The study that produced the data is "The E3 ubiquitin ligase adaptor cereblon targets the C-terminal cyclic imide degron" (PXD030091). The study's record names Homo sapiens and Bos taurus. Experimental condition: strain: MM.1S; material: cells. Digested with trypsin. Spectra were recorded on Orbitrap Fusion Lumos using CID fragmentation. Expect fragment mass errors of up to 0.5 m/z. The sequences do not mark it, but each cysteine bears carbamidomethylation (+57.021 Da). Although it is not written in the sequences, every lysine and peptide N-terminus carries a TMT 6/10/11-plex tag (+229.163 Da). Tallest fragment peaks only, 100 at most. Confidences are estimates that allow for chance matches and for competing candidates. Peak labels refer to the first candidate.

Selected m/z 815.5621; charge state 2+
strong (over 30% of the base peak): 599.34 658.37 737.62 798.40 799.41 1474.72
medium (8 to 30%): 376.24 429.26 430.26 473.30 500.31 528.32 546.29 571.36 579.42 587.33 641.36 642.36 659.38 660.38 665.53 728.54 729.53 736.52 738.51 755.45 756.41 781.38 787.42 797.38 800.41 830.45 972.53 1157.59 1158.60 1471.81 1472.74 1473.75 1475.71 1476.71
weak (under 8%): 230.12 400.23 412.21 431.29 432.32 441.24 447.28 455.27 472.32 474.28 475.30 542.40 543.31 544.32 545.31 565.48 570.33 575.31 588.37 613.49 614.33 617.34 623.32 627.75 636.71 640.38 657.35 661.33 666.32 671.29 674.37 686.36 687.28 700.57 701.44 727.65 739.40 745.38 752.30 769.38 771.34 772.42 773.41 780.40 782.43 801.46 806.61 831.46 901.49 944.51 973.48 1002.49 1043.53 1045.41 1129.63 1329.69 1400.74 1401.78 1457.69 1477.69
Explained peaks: [(376.24, "y(1)"), (473.30, "y(2)"), (830.45, "y(3)"), (901.49, "y(4)"), (972.53, "y(5)"), (665.53, "y(6) 2+"), (658.37, "b(2)"), (729.53, "b(3)"), (1157.59, "b(5)"), (579.42, "b(5) 2+"), (455.27, "y(2)-H2O"), (640.38, "b(2)-H2O"), (641.36, "b(2)-NH3"), (772.42, "a(4)"), (806.61, "precursor-H2O 2+"), (474.28, "y(2) M+1"), (831.46, "y(3) M+1"), (973.48, "y(5) M+1"), (1158.60, "b(5) M+1")]
ID: AKAAKPK, 98%
Mods: only the fixed ones
Molecular formula: C64[13C]16H140N14[15N]4O16
Error: -1.0 ppm
Share of listed intensity explained: 20%
Cleavages seen: 6 of 6
Measured neutral mass: 1629.110 Da
Residues the ladder does not order: none